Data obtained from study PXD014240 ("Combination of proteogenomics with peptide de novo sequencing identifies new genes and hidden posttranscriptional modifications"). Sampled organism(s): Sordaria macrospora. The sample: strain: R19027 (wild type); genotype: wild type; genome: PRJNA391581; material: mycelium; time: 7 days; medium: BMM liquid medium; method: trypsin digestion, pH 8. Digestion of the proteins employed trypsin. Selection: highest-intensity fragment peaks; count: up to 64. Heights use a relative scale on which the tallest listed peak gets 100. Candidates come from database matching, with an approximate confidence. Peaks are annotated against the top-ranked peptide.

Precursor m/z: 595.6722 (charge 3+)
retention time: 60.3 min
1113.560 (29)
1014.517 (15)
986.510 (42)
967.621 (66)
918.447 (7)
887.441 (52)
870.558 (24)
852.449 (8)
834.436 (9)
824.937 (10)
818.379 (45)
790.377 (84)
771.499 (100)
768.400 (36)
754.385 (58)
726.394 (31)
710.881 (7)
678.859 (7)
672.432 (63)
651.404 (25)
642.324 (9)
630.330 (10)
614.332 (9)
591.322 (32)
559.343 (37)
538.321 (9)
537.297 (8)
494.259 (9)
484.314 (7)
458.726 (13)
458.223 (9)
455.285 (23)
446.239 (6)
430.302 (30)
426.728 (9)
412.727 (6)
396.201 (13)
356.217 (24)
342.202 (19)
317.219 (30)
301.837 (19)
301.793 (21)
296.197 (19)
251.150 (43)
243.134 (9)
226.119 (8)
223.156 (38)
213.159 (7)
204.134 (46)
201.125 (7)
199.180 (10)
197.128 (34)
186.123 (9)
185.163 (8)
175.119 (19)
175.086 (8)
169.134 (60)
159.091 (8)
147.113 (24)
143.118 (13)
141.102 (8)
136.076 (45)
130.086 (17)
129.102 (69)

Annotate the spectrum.
147.113 y1 | 204.134 y2 | 317.219 y3 | 430.302 y4 | 559.343 y5 | 672.432 y6 | 771.499 y7 | 870.558 y8 | 967.621 y9 | 484.314 y9(2+) | 251.150 b2 | 818.379 b6 | 458.223 b7(2+) | 1014.517 b8 | 129.102 y1-18 | 130.086 y1-17 | 186.123 y2-18 | 591.322 b5-64 | 754.385 b6-64 | 726.394 b12-17(2+) | 223.156 a2 | 986.510 a8 | 169.134 int PV-28 | 185.163 int VI-28 | 197.128 int PV | 213.159 int VI | 243.134 int IE | 296.197 int PVV | 342.202 int VIE | 356.217 int IEL | 455.285 int VIEL | 538.321 int PVVIE | 651.404 int PVVIEL | 136.076 imm. Y

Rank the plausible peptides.
HLKEM(+15.99)YPVVIELLGK
Assignment confidence: 99%

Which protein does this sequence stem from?
SEC7 domain-containing protein (SMACR_09048, A0A8S8ZE57), residues 1819 to 1833.

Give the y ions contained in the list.
y1, y2, y3, y4, y5, y6, y7, y8 and y9.

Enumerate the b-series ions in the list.
b2, b6, b7 and b8.